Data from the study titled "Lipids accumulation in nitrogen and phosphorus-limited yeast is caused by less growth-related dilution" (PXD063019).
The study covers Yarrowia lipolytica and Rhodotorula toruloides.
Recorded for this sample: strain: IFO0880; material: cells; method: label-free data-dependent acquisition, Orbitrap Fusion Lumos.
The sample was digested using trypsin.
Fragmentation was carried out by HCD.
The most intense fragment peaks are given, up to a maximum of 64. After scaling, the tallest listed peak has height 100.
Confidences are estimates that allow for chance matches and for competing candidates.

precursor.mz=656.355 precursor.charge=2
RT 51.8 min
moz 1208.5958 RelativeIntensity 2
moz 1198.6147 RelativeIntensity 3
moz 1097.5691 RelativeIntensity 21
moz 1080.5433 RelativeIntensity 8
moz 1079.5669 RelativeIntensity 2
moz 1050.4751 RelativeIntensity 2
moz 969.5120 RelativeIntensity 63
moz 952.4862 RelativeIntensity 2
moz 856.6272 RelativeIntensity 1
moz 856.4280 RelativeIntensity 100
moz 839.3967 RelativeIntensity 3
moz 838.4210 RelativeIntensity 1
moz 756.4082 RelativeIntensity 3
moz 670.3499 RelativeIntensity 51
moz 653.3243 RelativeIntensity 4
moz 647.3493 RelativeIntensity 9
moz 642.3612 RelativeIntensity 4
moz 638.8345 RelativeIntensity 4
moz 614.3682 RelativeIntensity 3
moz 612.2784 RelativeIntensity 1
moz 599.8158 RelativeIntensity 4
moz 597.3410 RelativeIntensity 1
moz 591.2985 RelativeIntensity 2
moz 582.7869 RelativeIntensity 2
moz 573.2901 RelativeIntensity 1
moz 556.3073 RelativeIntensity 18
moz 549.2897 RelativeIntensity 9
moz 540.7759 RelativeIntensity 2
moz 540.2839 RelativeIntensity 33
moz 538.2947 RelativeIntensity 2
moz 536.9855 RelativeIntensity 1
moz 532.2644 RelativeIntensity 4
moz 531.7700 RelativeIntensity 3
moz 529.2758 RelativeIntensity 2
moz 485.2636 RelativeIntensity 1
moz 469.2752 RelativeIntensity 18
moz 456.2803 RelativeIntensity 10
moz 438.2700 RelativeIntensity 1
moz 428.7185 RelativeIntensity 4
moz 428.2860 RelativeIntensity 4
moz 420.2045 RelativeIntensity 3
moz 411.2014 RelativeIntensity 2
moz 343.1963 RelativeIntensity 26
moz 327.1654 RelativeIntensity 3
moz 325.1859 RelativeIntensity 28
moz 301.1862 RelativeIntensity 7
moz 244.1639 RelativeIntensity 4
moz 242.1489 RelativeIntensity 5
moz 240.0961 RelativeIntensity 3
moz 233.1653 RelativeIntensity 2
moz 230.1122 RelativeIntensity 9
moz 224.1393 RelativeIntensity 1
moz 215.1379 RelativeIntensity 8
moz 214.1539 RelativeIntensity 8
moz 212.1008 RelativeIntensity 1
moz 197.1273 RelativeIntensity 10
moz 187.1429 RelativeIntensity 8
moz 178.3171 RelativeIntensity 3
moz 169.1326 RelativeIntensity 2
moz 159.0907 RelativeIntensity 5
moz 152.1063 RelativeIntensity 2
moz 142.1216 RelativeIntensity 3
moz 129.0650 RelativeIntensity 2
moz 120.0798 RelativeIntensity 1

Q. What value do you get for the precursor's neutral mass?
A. The m/z less the proton mass (1.00728), all multiplied by 2, is 1310.695 Da.

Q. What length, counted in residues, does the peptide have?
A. Its length is 12 residues.

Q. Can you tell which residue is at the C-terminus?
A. The residue is lysine (K).

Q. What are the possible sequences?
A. LTQLWNSPAGPK (high)

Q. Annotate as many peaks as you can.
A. y8 = 856.4280 | y9 = 969.5120 | y7 = 670.3499 | y10-18(2+) = 540.2839 | b3-18 = 325.1859 | b3 = 343.1963 | y10 = 1097.5691 | y6 = 556.3073 | y5 = 469.2752 | b4 = 456.2803 | b2-18 = 197.1273 | precursor-18(2+) = 647.3493 | TQ internal = 230.1122 | y10(2+) = 549.2897 | b2 = 215.1379 | y10-17 = 1080.5433 | QL-28 internal = 214.1539 | a2 = 187.1429 | y3 = 301.1862 | QL internal = 242.1489 | imm(W) = 159.0907 | b5 = 642.3612 | a4 = 428.2860 | y11(2+) = 599.8158 | y2 = 244.1639 | y7-17 = 653.3243 | y8(2+) = 428.7185 | y8-17 = 839.3967 | a5 = 614.3682 | y11 = 1198.6147 | y8-17(2+) = 420.2045 | b6 = 756.4082 | y7-17(2+) = 327.1654 | y11-17(2+) = 591.2985 | y10-17(2+) = 540.7759 | TQLW internal = 529.2758 | AG internal = 129.0650 | y9-17 = 952.4862 | y10-18 = 1079.5669 | y6-18 = 538.2947 | y8-18 = 838.4210 | y9(2+) = 485.2636 | b4-18 = 438.2700 | TQ-18 internal = 212.1008

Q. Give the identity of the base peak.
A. m/z 856.4280 corresponds to y8, i.e. the last 8 residues (WNSPAGPK), charge 1+.

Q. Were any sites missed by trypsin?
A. No missed cleavages.

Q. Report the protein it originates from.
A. Mitochondrial pyruvate carrier (AAT19DRAFT_15773, A0A2T0A4X2, Rhodotorula toruloides), residues 15 to 26; the same sequence is also encoded elsewhere (other genes: 2).

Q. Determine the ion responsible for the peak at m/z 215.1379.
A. m/z: 215.1379 | Ion: b2 | Description: the first 2 residues (LT), charge 1+